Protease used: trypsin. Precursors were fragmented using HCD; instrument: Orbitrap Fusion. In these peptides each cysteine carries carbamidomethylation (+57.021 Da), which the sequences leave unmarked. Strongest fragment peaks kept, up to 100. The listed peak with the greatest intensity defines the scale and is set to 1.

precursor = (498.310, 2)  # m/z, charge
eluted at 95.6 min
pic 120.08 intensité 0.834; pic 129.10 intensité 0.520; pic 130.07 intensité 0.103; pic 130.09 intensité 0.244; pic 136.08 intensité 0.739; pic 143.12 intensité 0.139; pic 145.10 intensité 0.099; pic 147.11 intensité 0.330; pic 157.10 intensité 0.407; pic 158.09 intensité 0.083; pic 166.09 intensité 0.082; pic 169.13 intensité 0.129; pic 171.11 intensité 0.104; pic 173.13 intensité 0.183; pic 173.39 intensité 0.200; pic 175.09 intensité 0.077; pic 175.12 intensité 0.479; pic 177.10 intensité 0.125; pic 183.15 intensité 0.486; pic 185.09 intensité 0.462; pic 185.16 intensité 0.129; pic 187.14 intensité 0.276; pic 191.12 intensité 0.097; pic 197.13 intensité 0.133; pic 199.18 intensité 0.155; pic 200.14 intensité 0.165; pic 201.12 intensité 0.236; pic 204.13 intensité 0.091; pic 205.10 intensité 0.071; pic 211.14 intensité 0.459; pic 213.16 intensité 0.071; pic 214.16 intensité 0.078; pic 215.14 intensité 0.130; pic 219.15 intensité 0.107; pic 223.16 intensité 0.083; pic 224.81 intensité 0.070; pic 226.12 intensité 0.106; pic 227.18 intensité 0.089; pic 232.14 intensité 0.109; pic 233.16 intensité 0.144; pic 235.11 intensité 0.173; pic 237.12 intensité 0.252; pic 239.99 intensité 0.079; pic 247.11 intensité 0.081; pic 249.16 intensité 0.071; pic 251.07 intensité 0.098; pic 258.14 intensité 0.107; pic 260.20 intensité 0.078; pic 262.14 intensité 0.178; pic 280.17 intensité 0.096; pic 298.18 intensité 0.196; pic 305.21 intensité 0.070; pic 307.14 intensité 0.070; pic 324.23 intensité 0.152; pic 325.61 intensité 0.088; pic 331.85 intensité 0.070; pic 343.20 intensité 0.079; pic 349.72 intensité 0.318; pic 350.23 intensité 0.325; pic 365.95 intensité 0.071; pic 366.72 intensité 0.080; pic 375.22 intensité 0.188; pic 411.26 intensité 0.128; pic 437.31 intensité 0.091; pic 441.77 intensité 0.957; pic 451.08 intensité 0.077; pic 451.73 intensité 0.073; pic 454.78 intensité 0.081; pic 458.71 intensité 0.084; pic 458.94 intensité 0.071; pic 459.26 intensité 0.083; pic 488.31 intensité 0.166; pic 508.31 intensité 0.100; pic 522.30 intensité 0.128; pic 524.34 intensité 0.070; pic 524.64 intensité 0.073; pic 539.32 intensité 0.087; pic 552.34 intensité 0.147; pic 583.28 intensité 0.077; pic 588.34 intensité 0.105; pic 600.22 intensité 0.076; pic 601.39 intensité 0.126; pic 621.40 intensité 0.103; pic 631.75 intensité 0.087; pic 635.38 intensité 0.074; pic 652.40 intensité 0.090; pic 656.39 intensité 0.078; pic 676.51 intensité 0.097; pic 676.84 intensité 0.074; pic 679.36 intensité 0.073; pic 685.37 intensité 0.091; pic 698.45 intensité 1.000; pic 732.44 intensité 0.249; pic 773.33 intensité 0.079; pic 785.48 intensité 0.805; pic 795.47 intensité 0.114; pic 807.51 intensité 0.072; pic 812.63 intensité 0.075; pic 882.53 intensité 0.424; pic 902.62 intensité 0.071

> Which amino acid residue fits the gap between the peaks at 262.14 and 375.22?
The gap comes to 113.08. The residue that fits is leucine or isoleucine (L/I), residue mass 113.08.

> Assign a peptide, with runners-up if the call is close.
LPSPLLIDK
Probability: 99%

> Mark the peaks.
129.10 y_1-H2O, 130.09 y_1-NH3, 147.11 y_1, 183.15 a_2, 211.14 b_2, 262.14 y_2, 280.17 b_3-H2O, 298.18 b_3, 324.23 internal-PLL, 349.72 y_6 2+, 375.22 y_3, 411.26 internal-SPLL, 437.31 internal-PLLI, 441.77 y_8 2+, 488.31 y_4, 508.31 b_5, 552.34 internal-PLLID, 601.39 y_5, 621.40 b_6, 698.45 y_6, 785.48 y_7, 882.53 y_8

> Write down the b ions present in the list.
b2, b3, b5 and b6.

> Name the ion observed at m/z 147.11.
Peak m/z 147.11 -> y_1: the last residue (K), charge 1+.

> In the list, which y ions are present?
y1, y2, y3, y4, y5, y6, y7 and y8.